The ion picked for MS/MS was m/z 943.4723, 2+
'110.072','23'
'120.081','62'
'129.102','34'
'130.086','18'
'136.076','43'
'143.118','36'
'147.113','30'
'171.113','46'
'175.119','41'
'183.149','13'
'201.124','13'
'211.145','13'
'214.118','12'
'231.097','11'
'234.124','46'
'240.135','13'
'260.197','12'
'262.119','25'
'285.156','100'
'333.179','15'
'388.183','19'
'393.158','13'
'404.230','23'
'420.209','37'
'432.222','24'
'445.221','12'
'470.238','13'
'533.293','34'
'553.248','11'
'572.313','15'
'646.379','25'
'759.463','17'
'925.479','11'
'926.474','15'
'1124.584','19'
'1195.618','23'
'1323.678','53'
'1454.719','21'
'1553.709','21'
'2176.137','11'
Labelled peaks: b3+ 285.156; immonium F 120.081; y13+ 1323.678; internal-NF-CO 234.124; b2+ 171.113; immonium Y 136.076; y4+ 420.209; a2+ 143.118; y1-H2O+ 129.102; y5+ 533.293; y1+ 147.113; internal-NF 262.119; y6+ 646.379; b4+ 432.222; y11+ 1195.618; a4+ 404.230; y14+ 1454.719; y10+ 1124.584; y1-NH3+ 130.086; y7+ 759.463; y3+ 333.179; internal-LS 201.124; internal-NFM 393.158; internal-VN 214.118
First choice: AVNFMGAADSYLLLSGEK, very strong, 99%
Modifications: none
Mass error: +0.5 ppm
Bonds covered: 12 of 17
Residues whose order the peaks leave open: A1-V2, G6-A7, D9-Y11, G16-E17

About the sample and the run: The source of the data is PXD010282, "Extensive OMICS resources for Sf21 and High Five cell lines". Organisms in this study: Spodoptera frugiperda and Trichoplusia ni. Sample conditions: strain: Sf21; material: cells; extract: tryptic peptides, high pH reversed-phase prefractionated; method: MaxQuant Andromeda peak list, HCD FTMS. Cleavage enzyme: trypsin. Multiply charged fragments may be listed at their singly charged m/z, since the data were charge-deconvoluted.